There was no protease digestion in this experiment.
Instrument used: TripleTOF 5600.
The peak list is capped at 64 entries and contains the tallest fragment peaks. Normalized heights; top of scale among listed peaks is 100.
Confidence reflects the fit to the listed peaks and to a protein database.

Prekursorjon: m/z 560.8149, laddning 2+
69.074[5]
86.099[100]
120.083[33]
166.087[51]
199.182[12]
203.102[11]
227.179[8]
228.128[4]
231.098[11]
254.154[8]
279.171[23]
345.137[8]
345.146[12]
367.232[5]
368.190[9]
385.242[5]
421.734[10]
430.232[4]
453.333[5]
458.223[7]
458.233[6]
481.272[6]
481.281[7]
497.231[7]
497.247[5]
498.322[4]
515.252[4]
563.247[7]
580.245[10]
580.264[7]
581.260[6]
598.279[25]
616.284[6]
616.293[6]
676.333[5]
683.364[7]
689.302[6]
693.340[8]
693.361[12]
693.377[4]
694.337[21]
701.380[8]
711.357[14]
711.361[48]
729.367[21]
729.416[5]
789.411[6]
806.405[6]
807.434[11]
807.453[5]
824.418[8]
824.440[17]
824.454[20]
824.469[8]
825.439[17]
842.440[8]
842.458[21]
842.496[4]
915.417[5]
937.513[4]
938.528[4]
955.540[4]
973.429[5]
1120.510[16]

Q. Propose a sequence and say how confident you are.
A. TENLGTILIF (confident)

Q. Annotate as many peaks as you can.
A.
- y1, 166.087
- y2, 279.171
- b2, 231.098
- b3, 345.137
- b4, 458.223
- b5, 515.252
- b6, 616.293
- b7, 729.367
- b8, 842.458
- b9, 955.540
- b5-H2O, 497.231
- b6-H2O, 598.279
- b7-H2O, 711.361
- b8-H2O, 824.454
- b8-NH3, 825.439
- b9-H2O, 937.513
- b9-NH3, 938.528
- a2, 203.102
- a4, 430.232
- a7, 701.380
- internal-IL-CO, 199.182
- internal-IL, 227.179
- internal-LGTI, 385.242
- Imm-L/I, 86.099
- Imm-F, 120.083

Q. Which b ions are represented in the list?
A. b2, b3, b4, b5, b6, b7, b8 and b9.

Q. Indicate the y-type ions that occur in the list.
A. y1 and y2.

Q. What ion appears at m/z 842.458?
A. The peak at m/z 842.458 is b8: the first 8 residues (TENLGTIL), charge 1+.

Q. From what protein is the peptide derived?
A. Sodium/hydrogen exchanger 1 (SLC9A1, P19634), residues 183 to 192.